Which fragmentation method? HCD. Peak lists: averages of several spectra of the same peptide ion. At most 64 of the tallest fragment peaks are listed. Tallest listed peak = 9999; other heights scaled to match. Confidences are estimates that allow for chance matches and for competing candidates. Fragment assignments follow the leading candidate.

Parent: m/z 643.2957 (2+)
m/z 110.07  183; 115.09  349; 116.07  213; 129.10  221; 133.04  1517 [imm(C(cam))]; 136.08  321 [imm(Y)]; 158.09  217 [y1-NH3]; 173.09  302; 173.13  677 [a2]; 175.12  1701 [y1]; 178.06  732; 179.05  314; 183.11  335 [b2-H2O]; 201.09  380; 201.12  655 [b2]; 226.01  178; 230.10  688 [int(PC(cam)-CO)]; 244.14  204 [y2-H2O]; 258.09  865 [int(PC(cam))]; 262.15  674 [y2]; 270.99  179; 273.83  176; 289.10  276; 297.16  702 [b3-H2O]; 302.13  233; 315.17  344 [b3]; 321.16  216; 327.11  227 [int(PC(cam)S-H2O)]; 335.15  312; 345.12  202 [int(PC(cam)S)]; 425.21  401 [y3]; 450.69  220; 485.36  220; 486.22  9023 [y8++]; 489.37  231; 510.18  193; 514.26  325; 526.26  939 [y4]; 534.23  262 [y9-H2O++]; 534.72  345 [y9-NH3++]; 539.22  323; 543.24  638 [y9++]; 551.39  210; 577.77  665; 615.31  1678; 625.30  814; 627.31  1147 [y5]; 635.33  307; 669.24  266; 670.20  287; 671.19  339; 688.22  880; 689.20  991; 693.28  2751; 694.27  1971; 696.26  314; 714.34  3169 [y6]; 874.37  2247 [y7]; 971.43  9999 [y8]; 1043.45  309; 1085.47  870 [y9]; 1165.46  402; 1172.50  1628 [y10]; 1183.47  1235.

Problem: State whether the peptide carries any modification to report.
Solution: Reportable modification: yes; carbamidomethylation on C5.

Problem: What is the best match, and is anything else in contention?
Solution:
1) ISNPC(cam)STTYSR	99%

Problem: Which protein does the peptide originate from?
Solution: Keratin-associated protein 11-1 (KRTAP11-1, Q8IUC1), residues 92 to 102.